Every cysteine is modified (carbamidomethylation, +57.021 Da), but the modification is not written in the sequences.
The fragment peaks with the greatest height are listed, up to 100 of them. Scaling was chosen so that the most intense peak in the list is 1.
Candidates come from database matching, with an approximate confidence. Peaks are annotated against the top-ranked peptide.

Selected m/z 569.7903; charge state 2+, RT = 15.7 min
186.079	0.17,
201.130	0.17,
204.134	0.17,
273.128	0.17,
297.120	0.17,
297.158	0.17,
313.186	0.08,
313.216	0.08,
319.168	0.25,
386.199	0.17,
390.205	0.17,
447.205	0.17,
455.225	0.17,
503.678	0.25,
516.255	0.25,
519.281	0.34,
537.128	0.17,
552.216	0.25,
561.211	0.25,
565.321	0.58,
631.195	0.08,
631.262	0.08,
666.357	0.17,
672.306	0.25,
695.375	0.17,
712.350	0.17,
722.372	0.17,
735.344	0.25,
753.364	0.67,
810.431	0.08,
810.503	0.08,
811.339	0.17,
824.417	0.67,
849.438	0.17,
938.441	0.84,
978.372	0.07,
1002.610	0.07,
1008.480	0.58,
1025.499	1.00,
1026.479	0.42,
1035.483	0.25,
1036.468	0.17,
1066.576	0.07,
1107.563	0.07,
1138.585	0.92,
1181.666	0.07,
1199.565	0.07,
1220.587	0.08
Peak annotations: 1025.499: y(10) | 938.441: y(9) | 753.364: y(7) | 824.417: y(8) | 1008.480: y(10)-NH3 | 519.281: y(5) | 204.134: y(2) | 297.158: b(3)-H2O | 386.199: b(4) | 455.225: b(5)-H2O | 666.357: y(6)
Hits:
* ISNASFSIDGK (prob. 0.99)
Chemical formula: C49H79N13O18 | Calculated monoisotopic mass: 1137.5666 Da

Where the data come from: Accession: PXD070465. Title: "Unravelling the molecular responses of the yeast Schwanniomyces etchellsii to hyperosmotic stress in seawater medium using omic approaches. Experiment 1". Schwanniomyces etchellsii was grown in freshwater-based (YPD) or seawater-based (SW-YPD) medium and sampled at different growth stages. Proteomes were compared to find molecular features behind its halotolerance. Sample details: organism: Schwanniomyces etchellsii; strain: CECT 11406; material: yeast cells. Proteins were proteolysed with trypsin. What were the spectra measured on? TripleTOF 6600+.